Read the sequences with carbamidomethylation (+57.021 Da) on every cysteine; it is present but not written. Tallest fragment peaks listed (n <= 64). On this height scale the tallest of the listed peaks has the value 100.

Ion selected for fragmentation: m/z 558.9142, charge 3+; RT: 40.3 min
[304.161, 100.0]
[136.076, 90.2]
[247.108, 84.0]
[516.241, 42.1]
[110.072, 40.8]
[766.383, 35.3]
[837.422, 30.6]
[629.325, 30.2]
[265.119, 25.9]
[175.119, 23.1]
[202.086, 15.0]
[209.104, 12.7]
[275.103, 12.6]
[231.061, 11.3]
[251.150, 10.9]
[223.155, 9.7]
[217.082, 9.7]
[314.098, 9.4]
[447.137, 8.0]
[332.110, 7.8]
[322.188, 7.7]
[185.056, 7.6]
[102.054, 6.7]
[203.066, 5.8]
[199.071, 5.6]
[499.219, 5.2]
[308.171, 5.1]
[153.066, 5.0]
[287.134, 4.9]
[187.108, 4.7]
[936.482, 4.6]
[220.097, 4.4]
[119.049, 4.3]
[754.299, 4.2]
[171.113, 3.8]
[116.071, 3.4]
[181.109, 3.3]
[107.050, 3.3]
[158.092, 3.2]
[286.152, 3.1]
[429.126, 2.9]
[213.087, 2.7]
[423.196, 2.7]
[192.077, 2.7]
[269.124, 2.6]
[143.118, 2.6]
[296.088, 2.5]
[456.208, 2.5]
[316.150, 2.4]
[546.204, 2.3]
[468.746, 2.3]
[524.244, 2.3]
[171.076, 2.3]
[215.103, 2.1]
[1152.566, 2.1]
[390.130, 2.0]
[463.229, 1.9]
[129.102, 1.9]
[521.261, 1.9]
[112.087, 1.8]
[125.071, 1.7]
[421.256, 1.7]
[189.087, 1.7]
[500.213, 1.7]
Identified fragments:
m/z 175.119: y1 +R
m/z 304.161: y2 +E
m/z 516.241: y4 +PD
m/z 629.325: y5 +L
m/z 766.383: y6 +H
m/z 837.422: y7 +A
m/z 936.482: y8 +V
m/z 468.746: y8++
m/z 1152.566: y10 +TD
m/z 158.092: y1-NH3
m/z 286.152: y2-H2O
m/z 287.134: y2-NH3
m/z 499.219: y4-NH3
m/z 275.103: b2-H2O
m/z 390.130: b3-H2O
m/z 102.054: a1
m/z 265.119: a2
m/z 143.118: internal VA-CO
m/z 171.113: internal VA
m/z 181.109: internal AH-CO
m/z 187.108: internal DV-CO
m/z 189.087: internal DT-CO
m/z 199.071: internal DT-H2O
m/z 203.066: internal DD-CO
m/z 209.104: internal AH
m/z 213.087: internal PD
m/z 215.103: internal DV
m/z 217.082: internal DT
m/z 223.155: internal HL-CO
m/z 231.061: internal DD
m/z 251.150: internal HL
m/z 308.171: internal VAH
m/z 314.098: internal DDT-H2O
m/z 316.150: internal TDV
m/z 322.188: internal AHL
m/z 332.110: internal DDT
m/z 421.256: internal VAHL
m/z 423.196: internal DVAH
m/z 447.137: internal DDTD
m/z 463.229: internal HLPD
m/z 110.072: Imm-H
m/z 112.087: Imm-R-NH3
m/z 136.076: Imm-Y
Likeliest peptide: EYDDTDVAHLPDER, 99%
Modified residues: none | Formula: C70H103N19O29 | Calculated monoisotopic mass: 1673.7169 Da | Mass error: +2.3 ppm | Matched intensity: 79% | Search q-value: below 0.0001 | Residues whose order the peaks leave open: E1-D4, T5-D6, P11-D12

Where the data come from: Sample details: material: cell pellet. Peptides were generated by digestion with trypsin. Source instrument: Q Exactive.